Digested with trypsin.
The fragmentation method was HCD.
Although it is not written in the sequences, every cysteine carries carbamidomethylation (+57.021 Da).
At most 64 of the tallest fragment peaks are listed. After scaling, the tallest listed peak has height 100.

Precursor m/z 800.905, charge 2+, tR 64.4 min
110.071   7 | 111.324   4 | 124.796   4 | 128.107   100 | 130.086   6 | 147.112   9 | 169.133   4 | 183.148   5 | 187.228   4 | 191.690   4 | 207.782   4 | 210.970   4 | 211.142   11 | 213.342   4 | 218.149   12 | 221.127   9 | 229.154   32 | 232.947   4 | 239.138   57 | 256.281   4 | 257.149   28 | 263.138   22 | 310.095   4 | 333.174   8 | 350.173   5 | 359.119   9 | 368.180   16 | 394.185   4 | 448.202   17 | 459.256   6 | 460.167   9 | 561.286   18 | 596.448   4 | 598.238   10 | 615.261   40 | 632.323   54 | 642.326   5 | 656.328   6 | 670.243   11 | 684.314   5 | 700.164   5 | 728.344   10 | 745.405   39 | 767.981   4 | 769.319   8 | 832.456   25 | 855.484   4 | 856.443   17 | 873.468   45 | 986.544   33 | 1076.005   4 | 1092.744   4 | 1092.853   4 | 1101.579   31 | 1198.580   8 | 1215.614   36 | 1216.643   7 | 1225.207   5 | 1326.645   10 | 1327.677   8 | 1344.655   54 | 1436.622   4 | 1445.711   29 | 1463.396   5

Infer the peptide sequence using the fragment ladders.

Neutral mass 1599.795 Da (precursor m/z 800.905, 2+).

y series read C-terminus first; origin at water plus a proton (19.018):
y1 147.112: +128.094 = K
y2 218.149: +71.037 = A
y3 333.174: +115.025 = D
y4 448.202: +115.028 = D
y5 561.286: +113.084 = L/I
y6 632.323: +71.037 = A
y7 745.405: +113.082 = L/I
y8 873.468: +128.063 = Q
y9 986.544: +113.076 = L/I
y10 1101.579: +115.035 = D
y11 1215.614: +114.035 = N
y12 1344.655: +129.041 = E
y13 1445.711: +101.056 = T
How far from the last y ion to MH+? 155.09 = L/I with the terminal +42.01

The b ladder begins at 1.007 (a proton) and is read from the N-terminus:
b2 257.149: +256.142 = a mass that would fit K + Q
b? 615.261: +358.112 = residues not identified by this step
b? 728.344: +113.083 = L/I

Sequence matched: [+42.0106]-ITENDIQIALDDAK (theoretical mass 1599.799 Da). Caveat: nothing in these steps tells L from I.

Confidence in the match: secure
Fragment matches:
m/z 128.11: a1
m/z 239.14: b2-H2O
m/z 632.32: y6
m/z 1344.66: y12
m/z 873.47: y8
m/z 615.26: b5
m/z 745.41: y7
m/z 1215.61: y11
m/z 986.54: y9
m/z 229.15: a2
m/z 1101.58: y10
m/z 1445.71: y13
m/z 257.15: b2
m/z 561.29: y5
m/z 448.20: y4
m/z 856.44: y8-NH3
m/z 368.18: b3-H2O
m/z 218.15: y2
m/z 1326.65: y12-H2O
m/z 598.24: b5-NH3
m/z 728.34: b6
m/z 460.17: internal TEND
m/z 359.12: internal END
m/z 147.11: y1
m/z 333.17: y3
m/z 1198.58: y11-NH3
m/z 130.09: y1-NH3